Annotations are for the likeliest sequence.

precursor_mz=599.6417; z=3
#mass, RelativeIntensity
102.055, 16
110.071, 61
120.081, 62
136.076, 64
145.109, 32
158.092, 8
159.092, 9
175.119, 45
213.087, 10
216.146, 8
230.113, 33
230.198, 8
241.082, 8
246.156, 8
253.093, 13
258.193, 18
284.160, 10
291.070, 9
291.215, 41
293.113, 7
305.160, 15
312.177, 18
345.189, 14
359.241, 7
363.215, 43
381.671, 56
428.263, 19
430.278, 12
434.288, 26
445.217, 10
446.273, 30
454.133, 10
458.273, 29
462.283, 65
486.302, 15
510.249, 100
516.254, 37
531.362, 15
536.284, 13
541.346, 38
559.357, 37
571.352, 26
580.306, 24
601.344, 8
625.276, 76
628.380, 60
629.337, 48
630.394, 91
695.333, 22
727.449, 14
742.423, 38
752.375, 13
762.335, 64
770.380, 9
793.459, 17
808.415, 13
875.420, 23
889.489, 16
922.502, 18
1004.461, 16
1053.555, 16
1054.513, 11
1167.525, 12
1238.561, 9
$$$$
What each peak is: 175.119 y1 +R, 510.249 y4 +GMF, 625.276 y5 +D, 762.335 y6 +H, 381.671 y6^2, 875.420 y7 +I, 1004.461 y8 +E, 1167.525 y9 +Y, 1238.561 y10 +A, 258.193 b1 +(itraq4)-I, 359.241 b2 +T, 446.273 b3 +S, 559.357 b4 +L, 630.394 b5 +A, 793.459 b6 +Y, 922.502 b7 +E, 158.092 y1-NH3, 305.160 y2-NH3, 428.263 b3-H2O, 541.346 b4-H2O, 230.198 a1, 531.362 a4, 253.093 HD internal, 293.113 YE internal, 102.055 immonium E, 110.071 immonium H, 120.081 immonium F, 136.076 immonium Y, 145.109 whole tag
Possible peptides:
* (itraq4)-ITSLAYEIHDGMFR, 99%
PTMs: an iTRAQ 4-plex tag on the N-terminus | Elemental formula: C78[13C]3H125N20[15N]O23S | Calculated mass: 1795.9049 Da | Mass error: -0.9 ppm | Backbone bonds with an ion: 11 of 13 | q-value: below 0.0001 | From protein: Membrane-bound glycerophospholipid O-acyltransferase 2 (Mboat2, Q8R3I2) | Protein positions: 141-154 | Taxon: Mus musculus | Order not shown by the fragments: G11-F13

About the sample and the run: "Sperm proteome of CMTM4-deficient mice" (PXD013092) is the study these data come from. Organism(s): Mus musculus. Experimental condition: material: sperm; itraq mix: Cmtm4 knockout and wild type. The protease used was trypsin. Acquisition was done on Q Exactive.